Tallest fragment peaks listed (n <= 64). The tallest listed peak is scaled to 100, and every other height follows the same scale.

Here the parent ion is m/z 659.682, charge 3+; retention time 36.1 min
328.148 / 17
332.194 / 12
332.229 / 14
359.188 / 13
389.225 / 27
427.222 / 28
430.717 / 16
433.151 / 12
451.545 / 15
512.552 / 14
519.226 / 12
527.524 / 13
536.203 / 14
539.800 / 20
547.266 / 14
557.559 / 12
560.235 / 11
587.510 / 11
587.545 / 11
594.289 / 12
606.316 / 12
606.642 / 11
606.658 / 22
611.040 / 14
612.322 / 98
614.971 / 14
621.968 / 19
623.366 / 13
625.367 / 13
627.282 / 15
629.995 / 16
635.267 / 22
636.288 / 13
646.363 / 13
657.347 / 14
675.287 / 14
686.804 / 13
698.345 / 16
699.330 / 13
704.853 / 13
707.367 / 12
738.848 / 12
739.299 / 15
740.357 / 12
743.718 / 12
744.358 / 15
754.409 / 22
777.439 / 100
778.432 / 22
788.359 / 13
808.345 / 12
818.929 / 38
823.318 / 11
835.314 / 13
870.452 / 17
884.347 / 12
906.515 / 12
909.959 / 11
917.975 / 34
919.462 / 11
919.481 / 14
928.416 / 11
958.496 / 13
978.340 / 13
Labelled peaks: 332.229 is y3 +GKK, 623.366 is y6 +PGH, 777.439 is y8 +PG, 389.225 is y8 2+, 754.409 is y15 2+, 818.929 is y16 2+ +E, 917.975 is y18 2+ +PT, 612.322 is y18 3+, 328.148 is internal-PTE, 427.222 is internal-PTEV
First choice: AAPTEVLSMTAQPGPGHGKK
Probability correct: 0.90
Molecular formula: C85H141N25O27S | From protein: Phosphatidylinositol 4-phosphate 5-kinase type-1 gamma (PIP5K1C, O60331) | Residues: 38-57 | Neutral mass: 1976.024 Da

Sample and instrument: The specimen is from Homo sapiens. Conditions of this sample: material: cerebral cortex; clinical group: Alzheimer disease; extract: sarkosyl-insoluble fraction. Protein digestion was performed with trypsin. Acquisition was done on timsTOF Pro.